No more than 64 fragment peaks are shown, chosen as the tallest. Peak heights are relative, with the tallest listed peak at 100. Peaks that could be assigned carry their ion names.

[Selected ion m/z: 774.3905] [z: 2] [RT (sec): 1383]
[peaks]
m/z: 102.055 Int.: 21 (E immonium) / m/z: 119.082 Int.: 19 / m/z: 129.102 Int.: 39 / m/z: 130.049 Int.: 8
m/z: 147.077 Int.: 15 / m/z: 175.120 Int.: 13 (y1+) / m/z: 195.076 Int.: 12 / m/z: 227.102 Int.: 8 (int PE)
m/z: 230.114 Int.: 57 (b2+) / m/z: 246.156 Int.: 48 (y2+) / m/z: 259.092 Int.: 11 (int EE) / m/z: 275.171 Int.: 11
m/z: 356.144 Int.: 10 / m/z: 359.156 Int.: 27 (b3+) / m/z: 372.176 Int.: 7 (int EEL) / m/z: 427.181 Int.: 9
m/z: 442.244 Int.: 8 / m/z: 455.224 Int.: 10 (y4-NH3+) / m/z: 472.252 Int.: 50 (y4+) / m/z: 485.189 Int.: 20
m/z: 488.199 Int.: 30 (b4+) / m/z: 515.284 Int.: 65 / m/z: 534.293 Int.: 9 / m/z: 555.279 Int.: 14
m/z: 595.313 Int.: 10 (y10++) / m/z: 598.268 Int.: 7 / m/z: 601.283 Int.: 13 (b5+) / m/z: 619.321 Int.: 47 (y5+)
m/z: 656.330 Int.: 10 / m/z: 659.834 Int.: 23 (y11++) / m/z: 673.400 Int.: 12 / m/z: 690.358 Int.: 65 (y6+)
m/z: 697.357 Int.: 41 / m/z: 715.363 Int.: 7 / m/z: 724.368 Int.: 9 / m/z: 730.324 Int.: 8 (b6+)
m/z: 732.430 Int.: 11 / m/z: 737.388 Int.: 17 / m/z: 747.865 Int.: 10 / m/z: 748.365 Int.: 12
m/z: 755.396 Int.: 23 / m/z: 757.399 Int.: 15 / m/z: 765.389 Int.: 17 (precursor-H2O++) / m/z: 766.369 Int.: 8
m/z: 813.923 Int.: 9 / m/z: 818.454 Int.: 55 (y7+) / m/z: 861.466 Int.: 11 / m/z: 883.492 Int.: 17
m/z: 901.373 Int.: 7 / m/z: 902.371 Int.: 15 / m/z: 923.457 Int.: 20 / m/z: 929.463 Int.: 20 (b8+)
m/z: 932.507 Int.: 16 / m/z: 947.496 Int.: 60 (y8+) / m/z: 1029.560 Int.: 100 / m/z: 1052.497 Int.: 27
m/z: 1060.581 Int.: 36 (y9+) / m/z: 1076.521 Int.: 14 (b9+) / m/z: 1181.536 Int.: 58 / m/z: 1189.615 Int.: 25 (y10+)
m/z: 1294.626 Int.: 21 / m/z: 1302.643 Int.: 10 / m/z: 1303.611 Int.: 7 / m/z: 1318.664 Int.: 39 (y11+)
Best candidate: TQEELEKAFPEAR (prob. 0.99)
Modifications: none
Molecular formula: C67H106N18O24
Precursor error: +2.4 ppm
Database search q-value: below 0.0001
Source protein: Pyruvate carboxylase (Celly_0558, F0RAK0)
Residues: 175-187
Taxon: Cellulophaga lytica
Neutral mass: 1546.766 Da
Order taken from the database: T1-Q2, P10-E11

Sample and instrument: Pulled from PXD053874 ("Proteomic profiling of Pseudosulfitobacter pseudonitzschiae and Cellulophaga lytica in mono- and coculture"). Organisms in this study: Cellulophaga lytica and Pseudosulfitobacter pseudonitzschiae. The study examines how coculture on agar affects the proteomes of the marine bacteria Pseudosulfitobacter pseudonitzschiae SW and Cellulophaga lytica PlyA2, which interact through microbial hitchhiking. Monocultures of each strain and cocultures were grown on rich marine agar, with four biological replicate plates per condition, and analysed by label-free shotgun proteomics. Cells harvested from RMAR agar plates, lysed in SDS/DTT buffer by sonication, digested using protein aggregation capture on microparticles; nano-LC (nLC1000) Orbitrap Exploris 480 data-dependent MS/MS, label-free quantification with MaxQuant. Sample details: material: cells from agar colonies; medium: RMAR agar (1.2% agar). The protein sample was treated with trypsin for digestion. Mass spectrometer Orbitrap Exploris 480, fragmentation HCD.